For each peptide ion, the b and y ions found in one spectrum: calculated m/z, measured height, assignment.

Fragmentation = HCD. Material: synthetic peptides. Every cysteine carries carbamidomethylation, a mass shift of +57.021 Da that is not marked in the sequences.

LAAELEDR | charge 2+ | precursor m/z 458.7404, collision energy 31
175.119; 33.62 y1 | 185.128; 55.37 b2 | 256.166; 10.31 b3 |
266.640; 0.47 y4^2 | 290.146; 9.12 y2 | 331.161; 2.20 y5^2 |
385.208; 3.43 b4 | 419.188; 12.21 y3 | 498.292; 0.30 b5 |
532.273; 33.69 y4 | 661.315; 23.72 y5 | 732.352; 100.00 y6 |
742.362; 0.45 b7 | 803.389; 33.72 y7

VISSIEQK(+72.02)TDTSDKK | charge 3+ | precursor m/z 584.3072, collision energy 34
147.113; 55.03 y1 | 213.160; 54.20 b2 | 275.208; 35.50 y2 |
390.235; 8.91 y3 | 477.267; 8.91 y4 | 561.786; 11.14 y9^2 |
578.314; 42.82 y5 | 626.307; 26.83 y10^2 | 682.849; 53.96 y11^2 |
693.341; 34.23 y6 | 726.365; 13.59 y12^2 | 769.881; 100.00 y13^2 |
794.389; 88.43 y7 | 826.423; 10.65 y14^2 | 994.505; 64.84 y8 |
1122.564; 45.75 y9 | 1251.606; 77.69 y10 | 1364.690; 7.67 y11

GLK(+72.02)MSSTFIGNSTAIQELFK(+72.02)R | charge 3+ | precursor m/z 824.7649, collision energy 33
171.113; 15.55 b2 | 175.119; 100.00 y1 | 371.229; 21.63 b3 |
375.235; 24.06 y2 | 522.303; 63.28 y3 | 635.388; 46.66 y4 |
764.430; 63.18 y5 | 892.489; 85.64 y6 | 1005.573; 45.92 y7 |
1076.610; 48.22 y8 | 1177.658; 19.17 y9 | 1264.690; 17.21 y10

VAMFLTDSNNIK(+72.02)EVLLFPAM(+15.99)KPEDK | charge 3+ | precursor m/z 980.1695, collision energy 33
147.113; 11.54 y1 | 171.113; 43.43 b2 | 262.140; 6.68 y2 |
302.153; 39.04 b3 | 449.222; 13.33 b4 | 466.231; 12.55 y8^2 |
488.235; 34.69 y4 | 539.766; 3.67 y9^2 | 562.306; 7.12 b5 |
616.330; 8.62 y5 | 763.365; 4.20 y6 | 834.403; 5.57 y7 |
931.455; 100.00 y8 | 1078.524; 43.73 y9 | 1138.578; 4.97 y19^2 |
1189.101; 8.86 y20^2 | 1191.608; 22.66 y10 | 1206.582; 14.31 b11 |
1304.692; 24.00 y11 | 1403.760; 7.05 y12 | 1532.803; 10.45 y13 |
1732.919; 14.61 y14

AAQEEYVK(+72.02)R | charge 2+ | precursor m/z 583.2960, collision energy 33
136.074; 19.96 immonium Y | 143.081; 52.54 b2 | 175.119; 45.95 y1 |
319.187; 3.17 y4^2 | 375.235; 54.30 y2 | 474.303; 54.83 y3 |
512.259; 6.35 y7^2 | 637.367; 92.72 y4 | 766.409; 90.97 y5 |
895.452; 100.00 y6

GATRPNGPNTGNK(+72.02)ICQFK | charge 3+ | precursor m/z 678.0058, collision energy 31
129.066; 33.84 b2 | 147.113; 84.81 y1 | 193.611; 1.52 b4^2 |
230.114; 12.59 b3 | 294.181; 65.04 y2 | 327.670; 6.98 b7^2 |
376.196; 1.64 b8^2 | 386.215; 100.00 b4 | 422.240; 36.87 y3 |
433.217; 12.60 b9^2 | 483.741; 15.12 b10^2 | 512.252; 23.90 b11^2 |
533.771; 17.97 y8^2 | 597.310; 92.63 b6 | 654.332; 87.84 b7 |
669.331; 74.07 b13^2 | 718.354; 2.63 y12^2 | 725.873; 3.16 b14^2 |
751.385; 1.31 b8 | 865.427; 82.76 b9 | 895.471; 9.14 y6 |
966.475; 10.61 b10 | 987.994; 4.27 y17^2 | 1009.514; 7.07 y7 |
1023.497; 26.22 b11 | 1066.535; 56.15 y8 | 1137.540; 34.03 b12 |
1167.583; 1.02 y9 | 1337.656; 11.65 b13 | 1435.700; 1.68 y12 |
1450.740; 3.49 b14

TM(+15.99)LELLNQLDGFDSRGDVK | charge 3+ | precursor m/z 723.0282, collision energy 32
147.113; 100.00 y1 | 246.181; 55.47 y2 | 249.090; 70.61 b2 |
361.208; 1.56 y3 | 362.174; 22.50 b3 | 388.698; 4.02 y7^2 |
462.233; 16.76 y8^2 | 490.743; 1.84 y9^2 | 604.301; 5.49 b5 |
604.799; 15.43 y11^2 | 661.363; 32.01 y6 | 725.850; 10.75 y13^2 |
776.390; 31.45 y7 | 782.392; 39.67 y14^2 | 838.934; 17.86 y15^2 |
903.455; 36.79 y16^2 | 959.487; 7.73 b8 | 959.997; 14.53 y17^2 |
980.480; 16.13 y9 | 1095.506; 32.25 y10 | 1208.591; 8.48 y11 |
1336.649; 0.85 y12 | 1506.714; 4.22 b13

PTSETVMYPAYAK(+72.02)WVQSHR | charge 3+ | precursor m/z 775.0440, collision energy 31
175.119; 86.38 y1 | 199.108; 43.55 b2 | 286.140; 17.48 b3 |
312.178; 8.81 y2 | 406.712; 8.23 y6^2 | 415.182; 35.03 b4 |
527.268; 39.40 y4 | 542.288; 22.55 y8^2 | 615.298; 12.72 b6 |
623.820; 33.50 y9^2 | 626.337; 48.00 y5 | 707.865; 63.57 y11^2 |
746.339; 14.45 b7 | 756.358; 24.00 b13^2 | 789.397; 50.73 y12^2 |
812.416; 100.00 y6 | 849.398; 2.08 b14^2 | 909.402; 38.92 b8 |
1006.455; 0.89 b9 | 1012.532; 53.22 y7 | 1019.496; 31.93 y16^2 |
1077.492; 5.21 b10 | 1083.569; 23.83 y8 | 1246.633; 40.21 y9 |
1317.670; 11.37 y10 | 1414.723; 77.25 y11 | 1708.826; 5.48 y13 |
1908.943; 2.34 y15

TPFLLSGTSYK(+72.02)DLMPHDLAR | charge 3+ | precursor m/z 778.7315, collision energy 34
175.119; 10.81 y1 | 199.108; 11.24 b2 | 246.156; 3.71 y2 |
306.167; 6.77 y5^2 | 346.176; 23.07 b3 | 354.693; 13.81 y6^2 |
359.240; 13.68 y3 | 420.213; 1.28 y7^2 | 459.260; 13.29 b4 |
474.267; 10.24 y4 | 476.755; 0.57 y8^2 | 534.269; 2.27 y9^2 |
572.344; 5.05 b5 | 611.326; 7.60 y5 | 634.327; 3.21 y10^2 |
634.332; 3.21 b11^2 | 659.376; 1.98 b6 | 708.379; 100.00 y6 |
715.858; 2.65 y11^2 | 716.398; 0.33 b7 | 759.375; 2.85 y12^2 |
809.898; 1.13 y13^2 | 817.445; 1.77 b8 | 838.409; 2.56 y14^2 |
839.419; 27.66 y7 | 881.925; 5.34 y15^2 | 904.477; 1.93 b9 |
938.467; 3.45 y16^2 | 952.503; 17.93 y8 | 988.477; 0.45 b17^2 |
995.009; 1.40 y17^2 | 1067.530; 36.40 y9 | 1067.541; 36.40 b10 |
1068.543; 16.74 y18^2 | 1267.646; 17.41 y10 | 1267.657; 17.41 b11 |
1382.684; 4.69 b12 | 1430.710; 6.18 y11 | 1517.742; 5.87 y12 |
1618.789; 0.51 y13 | 1675.811; 1.29 y14 | 1762.843; 1.55 y15

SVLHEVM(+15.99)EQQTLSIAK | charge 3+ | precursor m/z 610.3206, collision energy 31
147.113; 91.85 y1 | 166.121; 0.71 y3^2 | 187.108; 55.18 b2 |
218.150; 63.13 y2 | 331.234; 25.83 y3 | 333.184; 14.17 b6^2 |
406.702; 39.92 b7^2 | 418.266; 89.55 y4 | 471.223; 22.07 b8^2 |
509.282; 4.26 y9^2 | 531.350; 44.68 y5 | 566.293; 51.76 b5 |
632.398; 100.00 y6 | 649.806; 15.15 b11^2 | 665.362; 85.11 b6 |
706.348; 4.42 b12^2 | 760.456; 86.77 y7 | 765.385; 10.94 y13^2 |
812.397; 63.92 b7 | 821.927; 16.46 y14^2 | 888.515; 14.42 y8 |
941.440; 26.90 b8 | 1017.557; 8.97 y9 | 1069.498; 16.36 b9 |
1164.593; 1.50 y10 | 1498.721; 0.87 b13

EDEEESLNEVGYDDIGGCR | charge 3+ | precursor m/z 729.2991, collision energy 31
175.119; 49.85 y1 | 245.077; 20.68 b2 | 281.642; 1.14 y5^2 |
374.119; 2.34 b3 | 392.171; 35.08 y3 | 449.193; 100.00 y4 |
556.245; 18.15 y10^2 | 562.277; 48.54 y5 | 632.205; 10.24 b5 |
677.304; 17.02 y6 | 719.237; 6.56 b6 | 734.330; 2.97 y13^2 |
792.331; 56.49 y7 | 832.321; 3.01 b7 | 946.364; 14.53 b8 |
955.394; 33.01 y8 | 1012.415; 80.08 y9 | 1075.406; 5.67 b9 |
1111.484; 7.92 y10 | 1174.475; 2.25 b10 | 1240.526; 0.99 y11 |
1354.569; 2.88 y12